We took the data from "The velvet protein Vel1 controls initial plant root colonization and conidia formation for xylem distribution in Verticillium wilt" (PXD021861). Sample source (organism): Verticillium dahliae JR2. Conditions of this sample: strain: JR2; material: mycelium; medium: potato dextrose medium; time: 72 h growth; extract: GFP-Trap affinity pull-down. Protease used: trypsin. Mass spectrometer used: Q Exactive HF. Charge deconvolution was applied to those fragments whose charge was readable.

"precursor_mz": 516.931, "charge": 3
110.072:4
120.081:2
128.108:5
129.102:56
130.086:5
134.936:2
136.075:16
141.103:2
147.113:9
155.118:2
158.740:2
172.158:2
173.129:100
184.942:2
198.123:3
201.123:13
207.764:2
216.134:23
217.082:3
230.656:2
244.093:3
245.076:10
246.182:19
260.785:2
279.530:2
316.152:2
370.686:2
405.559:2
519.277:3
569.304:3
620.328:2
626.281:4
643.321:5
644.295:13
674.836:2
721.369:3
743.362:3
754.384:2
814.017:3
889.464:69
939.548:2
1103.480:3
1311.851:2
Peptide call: SIDESKPATTASDVK, confident, 99%
Mods: none
Matched intensity: 77%
Bonds covered: 8 of 14
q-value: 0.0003
Fragment assignments:
mz,ion
129.102,y1-H2O
130.086,y1-NH3
147.113,y1
173.129,a2
198.123,internal-SK-H2O
201.123,b2
216.134,internal-SK
217.082,internal-ES
245.076,internal-DE
246.182,y2
316.152,b3
519.277,y5
620.328,y6
674.836,y13(2+)
721.369,y7
889.464,y9